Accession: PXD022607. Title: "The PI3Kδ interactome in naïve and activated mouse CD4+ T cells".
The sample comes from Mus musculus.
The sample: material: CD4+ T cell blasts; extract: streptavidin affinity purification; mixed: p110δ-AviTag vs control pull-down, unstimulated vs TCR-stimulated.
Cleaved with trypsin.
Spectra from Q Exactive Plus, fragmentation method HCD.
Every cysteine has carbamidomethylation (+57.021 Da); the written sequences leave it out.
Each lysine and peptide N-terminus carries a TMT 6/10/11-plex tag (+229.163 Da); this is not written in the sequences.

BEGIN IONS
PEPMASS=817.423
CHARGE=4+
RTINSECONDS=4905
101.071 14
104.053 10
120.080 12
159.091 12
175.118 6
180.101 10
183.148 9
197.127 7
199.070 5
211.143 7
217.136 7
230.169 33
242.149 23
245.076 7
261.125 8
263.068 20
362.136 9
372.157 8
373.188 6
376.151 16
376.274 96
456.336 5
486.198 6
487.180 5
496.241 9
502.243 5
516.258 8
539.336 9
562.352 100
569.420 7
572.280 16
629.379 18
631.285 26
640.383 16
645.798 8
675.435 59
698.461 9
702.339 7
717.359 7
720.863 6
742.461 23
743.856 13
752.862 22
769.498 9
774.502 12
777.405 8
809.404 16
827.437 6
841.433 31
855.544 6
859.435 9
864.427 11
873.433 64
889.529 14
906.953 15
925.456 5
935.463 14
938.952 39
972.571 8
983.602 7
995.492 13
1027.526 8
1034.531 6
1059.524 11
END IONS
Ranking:
  NGDDLRQDM(+15.99)LTLQMIQLM(+15.99)DVLWK (99%)
PTMs: oxidation on M9 and oxidation on M18 | Explained intensity: 68% | Neutral mass: 3265.663 Da | Order taken from the database: N1-D3, L5-D8, L17-M18
Fragment assignments: 562.352 y2+ | 376.274 y1+ | 873.433 b13++ | 675.435 y3+ | 938.952 b14++ | 230.169 tag ion | 631.285 b4+ | 242.149 int LQ | 752.862 b11++ | 263.068 int DM(+15.99) | 572.280 b8++ | 376.151 int DM(+15.99)L | 809.404 b12++ | 101.071 immonium Q | 889.529 y5+ | 743.856 b11-H2O++ | 995.492 b15++ | 159.091 immonium W | 774.502 y4+ | 1059.524 b16++ | 864.427 b13-H2O++ | 104.053 immonium M | 362.136 int M(+15.99)DV | 516.258 b3+ | 972.571 y6-CH4SO+ | 261.125 int M(+15.99)L | 645.798 b9++ | 702.339 b10++ | 373.188 int LQM